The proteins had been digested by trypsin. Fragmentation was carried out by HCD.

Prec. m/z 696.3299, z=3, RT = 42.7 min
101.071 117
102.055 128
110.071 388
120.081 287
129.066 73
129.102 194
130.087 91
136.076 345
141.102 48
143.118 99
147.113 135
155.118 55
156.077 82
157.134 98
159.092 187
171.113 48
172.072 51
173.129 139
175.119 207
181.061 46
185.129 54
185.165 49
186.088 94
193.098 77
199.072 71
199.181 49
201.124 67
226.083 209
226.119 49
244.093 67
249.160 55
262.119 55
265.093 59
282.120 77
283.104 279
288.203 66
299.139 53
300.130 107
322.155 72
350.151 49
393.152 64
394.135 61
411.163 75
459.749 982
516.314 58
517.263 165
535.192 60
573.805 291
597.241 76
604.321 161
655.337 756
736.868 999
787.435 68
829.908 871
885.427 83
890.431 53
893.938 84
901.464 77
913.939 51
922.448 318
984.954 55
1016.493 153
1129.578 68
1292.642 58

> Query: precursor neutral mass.
The expression (m/z − 1.00728) × 3 evaluates to 2085.968 Da.

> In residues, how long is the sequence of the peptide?
It has 17 residues.

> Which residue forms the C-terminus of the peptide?
R, arginine.

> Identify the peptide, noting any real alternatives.
#1 ENGQWYYIDGTRPQFGR (confidence 0.99)

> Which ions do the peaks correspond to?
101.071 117 imm. Q
102.055 128 a1
110.071 388 ?
120.081 287 imm. F
129.066 73 ?
129.102 194 ?
130.087 91 ?
136.076 345 imm. Y
141.102 48 ?
143.118 99 ?
147.113 135 ?
155.118 55 ?
156.077 82 ?
157.134 98 ?
159.092 187 imm. W
171.113 48 ?
172.072 51 NG internal
173.129 139 ?
175.119 207 y1
181.061 46 ?
185.129 54 ?
185.165 49 ?
186.088 94 GQ internal
193.098 77 ?
199.072 71 ?
199.181 49 ?
201.124 67 ?
226.083 209 b2-H2O
226.119 49 PQ internal
244.093 67 b2
249.160 55 ?
262.119 55 ?
265.093 59 ?
282.120 77 ?
283.104 279 b3-H2O
288.203 66 ?
299.139 53 ?
300.130 107 NGQ internal
322.155 72 WY-CO internal
350.151 49 WY internal
393.152 64 ?
394.135 61 ?
411.163 75 b4-H2O
459.749 982 y8++
516.314 58 ?
517.263 165 y9++
535.192 60 ?
573.805 291 y10++
597.241 76 b5-H2O
604.321 161 y5
655.337 756 y11++
736.868 999 y12++
787.435 68 ?
829.908 871 y13++
885.427 83 y14-NH3++
890.431 53 ?
893.938 84 y14++
901.464 77 y8-NH3
913.939 51 y15-NH3++
922.448 318 y15++
984.954 55 ?
1016.493 153 y9-NH3
1129.578 68 y10-NH3
1292.642 58 y11-NH3